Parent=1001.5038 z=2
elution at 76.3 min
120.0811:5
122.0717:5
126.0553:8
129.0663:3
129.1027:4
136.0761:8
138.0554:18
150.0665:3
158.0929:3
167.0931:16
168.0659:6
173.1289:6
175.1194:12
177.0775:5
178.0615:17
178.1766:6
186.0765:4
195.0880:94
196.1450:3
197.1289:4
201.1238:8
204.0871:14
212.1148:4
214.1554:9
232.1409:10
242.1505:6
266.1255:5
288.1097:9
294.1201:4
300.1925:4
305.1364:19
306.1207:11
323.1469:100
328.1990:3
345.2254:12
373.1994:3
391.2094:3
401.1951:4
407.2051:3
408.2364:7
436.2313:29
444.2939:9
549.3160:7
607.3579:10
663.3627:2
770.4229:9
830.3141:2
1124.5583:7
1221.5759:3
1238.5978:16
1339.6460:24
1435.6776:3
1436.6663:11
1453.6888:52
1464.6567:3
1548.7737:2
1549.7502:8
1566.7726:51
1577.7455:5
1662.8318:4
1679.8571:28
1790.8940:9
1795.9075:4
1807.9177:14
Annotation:
136.0761,imm. Y
158.0929,y1-17
167.0931,a2
175.1194,y1
177.0775,b2-18
195.0880,b2
214.1554,int(QI-28)
232.1409,y2
242.1505,int(QI)
266.1255,int(HQ)
305.1364,b3-18
306.1207,b3-17
323.1469,b3
328.1990,y3-17
345.2254,y3
408.2364,a4
436.2313,b4
444.2939,y4
549.3160,b5
607.3579,y5
663.3627,b6
770.4229,y6
1124.5583,y9
1221.5759,y10-17
1238.5978,y10
1339.6460,y11
1435.6776,y12-18
1436.6663,y12-17
1453.6888,y12
1548.7737,y13-18
1549.7502,y13-17
1566.7726,y13
1662.8318,y14-17
1679.8571,y14
1790.8940,y15-17
1807.9177,y15
Candidates:
1. GHQILNTND[-18.0106]AWYYVLGR 0.85
2. something else 0.15
Mods: dehydration on D9; Calculated monoisotopic mass: 2000.9857 Da; Mass error: +3.7 ppm; Explained intensity: 79%; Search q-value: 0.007; Measured neutral mass: 2000.993 Da

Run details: The sample was digested using trypsin. Acquired on Orbitrap Fusion Lumos with HCD.